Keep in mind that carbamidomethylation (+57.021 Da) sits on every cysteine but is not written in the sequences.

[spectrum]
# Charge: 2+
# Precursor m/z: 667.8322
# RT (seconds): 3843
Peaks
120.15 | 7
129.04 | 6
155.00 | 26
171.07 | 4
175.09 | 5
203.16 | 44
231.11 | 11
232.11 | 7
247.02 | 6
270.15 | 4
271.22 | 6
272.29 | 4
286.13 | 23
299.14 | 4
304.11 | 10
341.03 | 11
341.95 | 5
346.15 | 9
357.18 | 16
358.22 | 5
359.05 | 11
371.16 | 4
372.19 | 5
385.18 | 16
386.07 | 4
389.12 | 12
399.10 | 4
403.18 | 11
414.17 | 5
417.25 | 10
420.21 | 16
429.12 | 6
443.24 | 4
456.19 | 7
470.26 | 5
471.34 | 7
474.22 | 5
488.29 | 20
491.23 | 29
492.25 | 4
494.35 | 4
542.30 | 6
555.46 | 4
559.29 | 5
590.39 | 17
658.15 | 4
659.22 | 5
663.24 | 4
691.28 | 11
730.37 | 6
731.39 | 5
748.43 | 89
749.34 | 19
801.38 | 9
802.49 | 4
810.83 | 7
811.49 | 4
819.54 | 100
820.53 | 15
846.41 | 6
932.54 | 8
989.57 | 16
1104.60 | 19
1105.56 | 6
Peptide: VMN(deam)GLAGTVAGMGR - near certain
Chemical formula: C54H95N17O18S2; Calculated monoisotopic mass: 1333.6482 Da; Error: +1.2 ppm; Matched intensity: 65%; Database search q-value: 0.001; Measured neutral mass: 1333.650 Da
Interpreted peaks:
- y1, 175.09
- a2, 203.16
- b2, 231.11
- y2, 232.11
- b3, 346.15
- b4-H2O, 385.18
- b4, 403.18
- y4, 420.21
- y5-NH3, 474.22
- a5, 488.29
- y5, 491.23
- y5 isotope, 492.25
- a6, 559.29
- y6, 590.39
- y7, 691.28
- y8-H2O, 730.37
- y8, 748.43
- y8 isotope, 749.34
- y9-H2O, 801.38
- y9, 819.54
- y9 isotope, 820.53
- y10, 932.54
- y11, 989.57
- y12, 1104.60
- y12 isotope, 1105.56

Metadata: Species listed for the study: Rhizobium sp. Leaf68 and Sphingomonas sp. Leaf257. Proteolysis was carried out with trypsin. Which instrument and fragmentation? Orbitrap Fusion and HCD. Expect fragment mass errors of up to 0.5 m/z.